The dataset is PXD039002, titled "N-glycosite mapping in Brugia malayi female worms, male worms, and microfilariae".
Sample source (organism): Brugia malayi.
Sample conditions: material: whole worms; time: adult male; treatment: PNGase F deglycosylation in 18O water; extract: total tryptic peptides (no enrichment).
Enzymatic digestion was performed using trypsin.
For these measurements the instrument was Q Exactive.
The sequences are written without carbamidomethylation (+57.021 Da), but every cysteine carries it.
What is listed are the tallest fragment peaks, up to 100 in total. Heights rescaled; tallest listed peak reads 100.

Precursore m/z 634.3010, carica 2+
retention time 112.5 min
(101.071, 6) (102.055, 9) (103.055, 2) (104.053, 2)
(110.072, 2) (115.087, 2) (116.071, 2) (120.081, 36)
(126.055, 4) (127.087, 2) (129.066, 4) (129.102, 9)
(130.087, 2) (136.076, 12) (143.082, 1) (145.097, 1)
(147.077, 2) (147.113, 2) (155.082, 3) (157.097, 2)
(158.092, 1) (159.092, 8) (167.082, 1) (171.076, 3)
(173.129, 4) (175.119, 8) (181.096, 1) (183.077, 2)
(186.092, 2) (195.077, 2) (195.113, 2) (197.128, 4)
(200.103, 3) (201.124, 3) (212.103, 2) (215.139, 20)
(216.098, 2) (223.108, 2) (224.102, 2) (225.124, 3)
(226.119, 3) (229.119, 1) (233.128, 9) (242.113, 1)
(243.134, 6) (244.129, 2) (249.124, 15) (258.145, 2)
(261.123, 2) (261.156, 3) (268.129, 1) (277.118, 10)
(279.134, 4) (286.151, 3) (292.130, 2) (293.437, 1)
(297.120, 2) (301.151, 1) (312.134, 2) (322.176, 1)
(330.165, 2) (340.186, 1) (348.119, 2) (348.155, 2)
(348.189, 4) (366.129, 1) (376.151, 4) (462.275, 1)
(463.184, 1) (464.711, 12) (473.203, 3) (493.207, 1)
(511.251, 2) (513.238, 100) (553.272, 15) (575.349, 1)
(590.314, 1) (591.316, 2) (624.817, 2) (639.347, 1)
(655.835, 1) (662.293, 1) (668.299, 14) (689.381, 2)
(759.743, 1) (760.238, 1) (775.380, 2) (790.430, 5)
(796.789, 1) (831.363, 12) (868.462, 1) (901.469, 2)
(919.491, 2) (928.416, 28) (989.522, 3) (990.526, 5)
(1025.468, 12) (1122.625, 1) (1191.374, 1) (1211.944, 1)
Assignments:
101.07: immonium Q
102.06: a1
136.08: immonium Y
158.09: y1-NH3
175.12: y1
195.11: internal PP
215.14: a2
225.12: b2-H2O
233.13: internal PY-CO
243.13: b2
261.12: internal PY
286.15: y2-NH3
292.13: internal YQ
322.18: b3-H2O
340.19: b3
348.12: internal YDS-H2O
366.13: internal YDS
376.15: internal PYD
463.18: internal PYDS
464.71: y7++
473.20: internal PPYD
513.24: y8++
553.27: y4
668.30: y5
831.36: y6
928.42: y7
1025.47: y8
Sequence: ELPPYDSYQR - very strong
Monoisotopic mass: 1266.5881 Da; Mass error: -0.5 ppm; Bond coverage: 6 of 9; Protein match: Collagenase NC10 and Endostatin family protein (Bm8092, A0A4E9FM88); Position in protein: 617-626; Species: Brugia malayi; Observed mass: 1266.587 Da; Residues whose order the peaks leave open: E1-L2, S7-Q9
Probable co-eluting peptide: FEAQTVELSNK, 2+, precursor 633.32. Ions: y1 147.11, y2 261.16, b2 277.12, b3 348.16, y3 348.19, y5 590.31, y6 689.38, y7 790.43, y9 989.52